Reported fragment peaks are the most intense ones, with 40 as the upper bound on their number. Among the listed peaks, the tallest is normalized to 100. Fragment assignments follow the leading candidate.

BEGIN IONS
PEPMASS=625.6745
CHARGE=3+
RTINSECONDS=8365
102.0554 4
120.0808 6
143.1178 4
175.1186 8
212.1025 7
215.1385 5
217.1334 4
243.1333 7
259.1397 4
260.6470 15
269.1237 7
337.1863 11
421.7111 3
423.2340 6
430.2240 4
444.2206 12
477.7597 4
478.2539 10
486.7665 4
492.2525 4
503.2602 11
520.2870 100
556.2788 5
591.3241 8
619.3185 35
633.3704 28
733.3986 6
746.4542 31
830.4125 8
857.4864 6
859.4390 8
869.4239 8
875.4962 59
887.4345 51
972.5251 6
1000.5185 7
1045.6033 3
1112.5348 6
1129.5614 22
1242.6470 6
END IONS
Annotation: 175.12: y1 +R | 423.23: y3 +FT | 520.29: y4 +P | 260.65: y4²⁺ | 633.37: y5 +L | 746.45: y6 +L | 875.50: y7 +E | 1045.60: y9 +GI | 619.32: b5 | 830.41: b7 +PN | 887.43: b8 +G | 444.22: b8²⁺ | 1000.52: b9 +I | 1129.56: b10 +E | 1242.65: b11 +L | 259.14: y2-NH3 | 503.26: y4-NH3 | 857.49: y7-H2O | 869.42: b8-H2O | 492.25: b9-NH3²⁺ | 1112.53: b10-NH3 | 556.28: b10-H2O²⁺ | 591.32: a5 | 859.44: a8 | 972.53: a9 | 212.10: PN internal | 215.14: IE-CO internal | 243.13: IE internal | 269.12: PNG internal | 102.06: imm. E | 120.08: imm. F
Ranked matches:
* LRDSFPNGIELLPFTR (prob. 99%)
PTMs: none | Elemental formula: C86H135N23O24 | Monoisotopic mass: 1874.0050 Da | Precursor error: -1.8 ppm | Share of listed intensity explained: 90% | Cleavages seen: 9 of 15 | Residues the ladder does not order: L1-F5, P6-N7, F14-T15

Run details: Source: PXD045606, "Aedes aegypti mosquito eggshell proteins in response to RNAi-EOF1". Origin (species): Aedes aegypti aegypti. The sample: material: eggshell from mature ovarian follicles; extract: 6 M guanidine hydrochloride extraction, gel band; time: 4 days after blood meal. Cleavage enzyme: trypsin. Instrument = Q Exactive Plus.